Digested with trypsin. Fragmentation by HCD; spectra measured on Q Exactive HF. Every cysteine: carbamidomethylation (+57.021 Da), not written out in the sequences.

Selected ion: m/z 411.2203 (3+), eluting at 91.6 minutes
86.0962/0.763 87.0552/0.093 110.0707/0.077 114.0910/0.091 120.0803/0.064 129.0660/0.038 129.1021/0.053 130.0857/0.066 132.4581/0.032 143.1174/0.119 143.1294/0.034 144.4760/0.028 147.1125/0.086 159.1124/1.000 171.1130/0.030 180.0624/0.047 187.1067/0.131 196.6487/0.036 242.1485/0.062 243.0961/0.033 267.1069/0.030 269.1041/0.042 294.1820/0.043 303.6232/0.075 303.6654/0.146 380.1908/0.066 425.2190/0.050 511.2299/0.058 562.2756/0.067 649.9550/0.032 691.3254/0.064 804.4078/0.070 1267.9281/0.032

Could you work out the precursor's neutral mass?
The expression (m/z − 1.00728) × 3 evaluates to 1230.639 Da.

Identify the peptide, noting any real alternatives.
SVAGILEHMFK
Reliability: very strong, 99%

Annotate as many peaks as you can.
a2 at 159.11, immonium L/I at 86.10, b2 at 187.11, internal VA-CO at 143.12, y1 at 147.11, immonium H at 110.07, y6 at 804.41, y4 at 562.28, y1-NH3 at 130.09, internal LEH at 380.19, y5 at 691.33, immonium F at 120.08, internal AGI at 242.15, internal LEHM at 511.23, y1-H2O at 129.10, y3 at 425.22, y2 at 294.18, internal HM at 269.10, internal AG at 129.07, internal VA at 171.11, internal EH at 267.11

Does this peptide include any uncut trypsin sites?
The peptide contains none.

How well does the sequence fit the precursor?
Using the theoretical m/z of 411.2216, one obtains an error of -3.2 ppm.

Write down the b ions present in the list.
b2.